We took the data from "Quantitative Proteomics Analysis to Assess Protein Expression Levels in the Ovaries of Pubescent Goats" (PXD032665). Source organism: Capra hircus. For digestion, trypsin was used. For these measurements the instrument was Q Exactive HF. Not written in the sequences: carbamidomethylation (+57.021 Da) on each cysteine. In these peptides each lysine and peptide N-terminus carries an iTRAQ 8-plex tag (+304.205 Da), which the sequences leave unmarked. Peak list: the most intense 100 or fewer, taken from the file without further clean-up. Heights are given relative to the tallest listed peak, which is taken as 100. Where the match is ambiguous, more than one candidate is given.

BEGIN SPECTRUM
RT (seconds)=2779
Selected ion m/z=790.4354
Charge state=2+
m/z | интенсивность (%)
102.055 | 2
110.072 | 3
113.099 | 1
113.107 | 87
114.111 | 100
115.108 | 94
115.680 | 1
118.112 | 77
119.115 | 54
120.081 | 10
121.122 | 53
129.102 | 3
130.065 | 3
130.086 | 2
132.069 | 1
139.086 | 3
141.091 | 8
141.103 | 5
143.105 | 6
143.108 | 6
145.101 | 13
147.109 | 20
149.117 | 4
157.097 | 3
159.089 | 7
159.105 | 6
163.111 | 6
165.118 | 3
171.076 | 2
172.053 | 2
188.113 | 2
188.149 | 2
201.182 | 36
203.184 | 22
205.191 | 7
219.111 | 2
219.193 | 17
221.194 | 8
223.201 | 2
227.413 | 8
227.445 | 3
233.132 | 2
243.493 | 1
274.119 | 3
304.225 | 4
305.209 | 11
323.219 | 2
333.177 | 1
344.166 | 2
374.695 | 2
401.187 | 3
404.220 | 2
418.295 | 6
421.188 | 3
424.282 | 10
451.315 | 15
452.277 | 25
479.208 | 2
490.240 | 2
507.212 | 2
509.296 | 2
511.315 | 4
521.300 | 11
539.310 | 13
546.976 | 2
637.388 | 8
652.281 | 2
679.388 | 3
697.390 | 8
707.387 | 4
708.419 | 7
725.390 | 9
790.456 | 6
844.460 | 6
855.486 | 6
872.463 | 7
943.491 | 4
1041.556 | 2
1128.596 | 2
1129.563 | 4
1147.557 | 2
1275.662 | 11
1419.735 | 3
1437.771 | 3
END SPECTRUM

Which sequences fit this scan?
FSWFAGEK - very high, 99%

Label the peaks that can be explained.
immonium E: 102.06
reporter: 113.11
reporter: 114.11
reporter: 115.11
reporter: 118.11
reporter: 119.12
reporter: 121.12
immonium W: 159.09
intact tag: 305.21
int. SWF: 421.19
a1: 424.28
y1: 451.32
b1: 452.28
a2: 511.32
b2-H2O: 521.30
b2: 539.31
y3: 637.39
a3: 697.39
b3-H2O: 707.39
y4: 708.42
b3: 725.39
a4: 844.46
y5: 855.49
b4: 872.46
b5: 943.49
y6: 1041.56
y7: 1128.60
b7: 1129.56